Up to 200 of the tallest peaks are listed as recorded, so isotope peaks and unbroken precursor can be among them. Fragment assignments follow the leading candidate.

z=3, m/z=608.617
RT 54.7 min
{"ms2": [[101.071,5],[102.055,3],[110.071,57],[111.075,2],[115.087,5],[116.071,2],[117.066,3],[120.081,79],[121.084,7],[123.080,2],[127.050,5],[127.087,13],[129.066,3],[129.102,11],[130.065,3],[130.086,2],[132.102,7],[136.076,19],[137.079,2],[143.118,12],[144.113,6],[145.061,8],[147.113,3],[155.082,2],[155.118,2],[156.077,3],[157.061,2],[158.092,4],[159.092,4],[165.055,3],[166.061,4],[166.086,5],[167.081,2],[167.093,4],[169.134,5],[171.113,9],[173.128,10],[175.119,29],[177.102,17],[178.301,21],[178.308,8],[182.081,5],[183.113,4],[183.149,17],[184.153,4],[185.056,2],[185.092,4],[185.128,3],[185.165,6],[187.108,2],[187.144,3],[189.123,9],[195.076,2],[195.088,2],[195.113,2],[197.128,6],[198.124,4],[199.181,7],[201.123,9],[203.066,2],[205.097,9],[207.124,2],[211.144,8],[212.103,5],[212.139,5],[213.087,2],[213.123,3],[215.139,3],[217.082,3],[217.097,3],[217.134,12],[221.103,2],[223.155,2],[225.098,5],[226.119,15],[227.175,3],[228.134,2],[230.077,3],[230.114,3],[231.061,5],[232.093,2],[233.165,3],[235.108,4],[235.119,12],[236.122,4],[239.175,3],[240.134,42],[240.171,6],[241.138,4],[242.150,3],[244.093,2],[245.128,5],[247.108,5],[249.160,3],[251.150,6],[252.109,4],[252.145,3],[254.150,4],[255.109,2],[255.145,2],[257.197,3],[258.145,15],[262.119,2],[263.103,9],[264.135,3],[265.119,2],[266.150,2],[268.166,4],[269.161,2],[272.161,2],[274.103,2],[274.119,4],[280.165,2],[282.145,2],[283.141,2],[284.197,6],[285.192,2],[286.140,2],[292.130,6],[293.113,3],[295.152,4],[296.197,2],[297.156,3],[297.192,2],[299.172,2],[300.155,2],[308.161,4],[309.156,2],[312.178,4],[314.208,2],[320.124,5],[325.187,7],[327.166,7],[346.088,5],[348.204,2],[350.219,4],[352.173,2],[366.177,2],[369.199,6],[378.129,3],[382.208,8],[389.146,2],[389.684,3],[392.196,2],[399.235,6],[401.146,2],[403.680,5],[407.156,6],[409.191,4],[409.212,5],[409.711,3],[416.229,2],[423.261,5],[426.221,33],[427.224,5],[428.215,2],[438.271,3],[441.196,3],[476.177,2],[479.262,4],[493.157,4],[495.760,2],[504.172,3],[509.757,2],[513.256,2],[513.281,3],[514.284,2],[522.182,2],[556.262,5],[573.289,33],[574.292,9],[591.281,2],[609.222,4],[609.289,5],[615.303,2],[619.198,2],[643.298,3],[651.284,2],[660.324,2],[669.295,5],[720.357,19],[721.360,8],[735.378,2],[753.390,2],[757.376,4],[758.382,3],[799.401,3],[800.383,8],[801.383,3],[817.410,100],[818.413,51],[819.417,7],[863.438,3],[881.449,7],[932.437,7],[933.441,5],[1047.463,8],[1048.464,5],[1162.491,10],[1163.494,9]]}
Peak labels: y1+ (175.119) | y2+ (312.178) | y3+ (369.199) | y4+ (426.221) | y5+ (573.289) | y6+ (720.357) | y7+ (817.410) | y7++ (409.212) | y8+ (932.437) | y9+ (1047.463) | y10+ (1162.491) | b2+ (145.061) | b3+ (258.145) | y1-NH3+ (158.092) | y2-NH3+ (295.152) | y3-NH3+ (352.173) | y4-NH3+ (409.191) | y5-NH3+ (556.262) | y7-NH3+ (800.383) | b2-H2O+ (127.050) | b3-H2O+ (240.134) | a2+ (117.066) | internal-GH-CO (167.093) | internal-SL-CO (173.128) | internal-GF-CO (177.102) | internal-SL-H2O (183.113) | internal-DP-CO (185.092) | internal-GH (195.088) | internal-LL-CO (199.181) | internal-SL (201.123) | internal-DD-CO (203.066) | internal-GF (205.097) | internal-DP (213.087) | internal-PF-CO (217.134) | internal-LL (227.175) | internal-DD (231.061) | internal-FD-CO (235.108) | internal-PF (245.128) | internal-GGH (252.109) | internal-FGG (262.119) | internal-FD (263.103) | internal-SGF-H2O (274.119) | internal-SGF (292.130) | internal-SLL-H2O (296.197) | internal-SLL (314.208) | internal-GFD (320.124) | internal-DDD (346.088) | internal-FDD (378.129) | internal-PFF (392.196) | internal-SGFD (407.156) | internal-FDDD (493.157) | internal-PFFGGH (643.298) | imm. H (110.071) | imm. F (120.081) | imm. H M+1 (111.075) | imm. F M+1 (121.084) | b3-H2O+ M+1 (241.138) | y7++ M+1 (409.711) | y4+ M+1 (427.224) | y5+ M+1 (574.292) | y6+ M+1 (721.360) | y7-NH3+ M+1 (801.383) | y7+ M+1 (818.413) | y7+ M+2 (819.417) | y8+ M+1 (933.441) | y9+ M+1 (1048.464) | y10+ M+1 (1163.494)
Putative peptide: GSLLSGFDDDPFFGGHR
Probability: 0.99
Mods: none
Calculated mass: 1822.8275 Da
Share of listed intensity explained: 58%
Backbone bonds with an ion: 12 of 16
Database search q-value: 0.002
Source protein: Myeloid leukemia factor (O3P69_011123, A0AAW0SSP0)
Position in protein: 5-21

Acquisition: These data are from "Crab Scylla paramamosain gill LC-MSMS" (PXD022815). The biological source of the sample is Scylla paramamosain. The digestion used trypsin. Mass spectrometer: Orbitrap Fusion Lumos. Fragmentation method: HCD.